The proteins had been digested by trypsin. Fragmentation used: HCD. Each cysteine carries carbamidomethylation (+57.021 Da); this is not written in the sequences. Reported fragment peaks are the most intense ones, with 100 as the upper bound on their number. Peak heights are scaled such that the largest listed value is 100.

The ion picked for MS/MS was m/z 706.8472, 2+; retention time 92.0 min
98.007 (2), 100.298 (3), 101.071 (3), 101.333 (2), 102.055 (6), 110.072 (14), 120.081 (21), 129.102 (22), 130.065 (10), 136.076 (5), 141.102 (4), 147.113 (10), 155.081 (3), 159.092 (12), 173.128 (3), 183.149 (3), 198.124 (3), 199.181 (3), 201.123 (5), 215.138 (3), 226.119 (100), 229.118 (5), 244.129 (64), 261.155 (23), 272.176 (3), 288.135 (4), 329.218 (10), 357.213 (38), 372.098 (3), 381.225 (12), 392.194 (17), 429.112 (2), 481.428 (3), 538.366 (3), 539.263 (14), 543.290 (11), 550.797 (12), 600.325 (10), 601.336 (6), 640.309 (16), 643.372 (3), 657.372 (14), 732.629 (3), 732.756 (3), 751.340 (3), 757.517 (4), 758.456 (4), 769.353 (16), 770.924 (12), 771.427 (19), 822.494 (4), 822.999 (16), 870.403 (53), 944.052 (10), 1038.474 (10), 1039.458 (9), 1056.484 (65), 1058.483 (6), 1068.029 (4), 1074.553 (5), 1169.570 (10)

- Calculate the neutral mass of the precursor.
  It comes to 1411.680 Da, via (m/z − 1.00728) × 2.

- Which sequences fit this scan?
  [Carbamyl]-SLLWTETFMNK [very strong]

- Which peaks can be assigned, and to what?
  y1	147.11
y2	261.16
y3	392.19
y4	539.26
y5	640.31
y6	769.35
y7	870.40
y8	1056.48
y9	1169.57
b2	244.13
b3	357.21
b4	543.29
y1-H2O	129.10
y6-H2O	751.34
y8-H2O	1038.47
y8-NH3	1039.46
b2-H2O	226.12
a3	329.22
WT internal	288.14
E immonium	102.06
F immonium	120.08
W immonium	159.09